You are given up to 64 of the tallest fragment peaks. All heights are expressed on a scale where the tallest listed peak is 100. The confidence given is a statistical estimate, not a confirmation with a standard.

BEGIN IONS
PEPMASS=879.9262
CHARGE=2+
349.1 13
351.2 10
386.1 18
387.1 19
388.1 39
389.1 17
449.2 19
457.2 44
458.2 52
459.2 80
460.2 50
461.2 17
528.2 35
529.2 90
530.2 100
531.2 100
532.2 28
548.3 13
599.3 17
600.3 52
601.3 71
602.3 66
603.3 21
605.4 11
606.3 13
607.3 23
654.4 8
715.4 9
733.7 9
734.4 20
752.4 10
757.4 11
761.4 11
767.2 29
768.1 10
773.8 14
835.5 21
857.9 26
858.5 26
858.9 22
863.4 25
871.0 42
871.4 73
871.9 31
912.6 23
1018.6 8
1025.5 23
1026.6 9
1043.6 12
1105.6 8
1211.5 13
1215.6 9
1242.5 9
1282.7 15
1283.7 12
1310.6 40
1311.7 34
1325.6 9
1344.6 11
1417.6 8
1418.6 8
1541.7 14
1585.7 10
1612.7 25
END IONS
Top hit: NYRGYSLGNWVC(cam)AAK
Confidence in the match: confident
Chemical formula: C78H115N23O22S | Calculated mass: 1757.8308 Da | Share of listed intensity explained: 24% | Protein: Lysozyme C (LYZ, P00698) | Taxon: Gallus gallus | Specificity: one end was not made by the enzyme | Order not shown by the fragments: N1-R3, G4-Y5, L7-N9, C12-A13
Matched peaks: 449.2 [y4] | 548.3 [y5] | 734.4 [y6] | 1018.6 [y9] | 1105.6 [y10] | 1325.6 [y12] | 654.4 [b5] | 1025.5 [b9] | 1211.5 [b10] | 606.3 [b10^2] | 1310.6 [b11] | 1541.7 [b13] | 1612.7 [b14] | 530.2 [y5-18] | 1282.7 [a11] | 871.0 [prec-18^2] | 1026.6 [b9 13C] | 1311.7 [b11 13C]

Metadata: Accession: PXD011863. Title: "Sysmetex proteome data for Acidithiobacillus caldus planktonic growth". Taxon: Acidithiobacillus caldus. Experimental condition: material: planktonic cells. Protein cleavage by trypsin. Instrument = LTQ Orbitrap Elite. Fragments were measured at unit resolution, so match them within 0.5 m/z.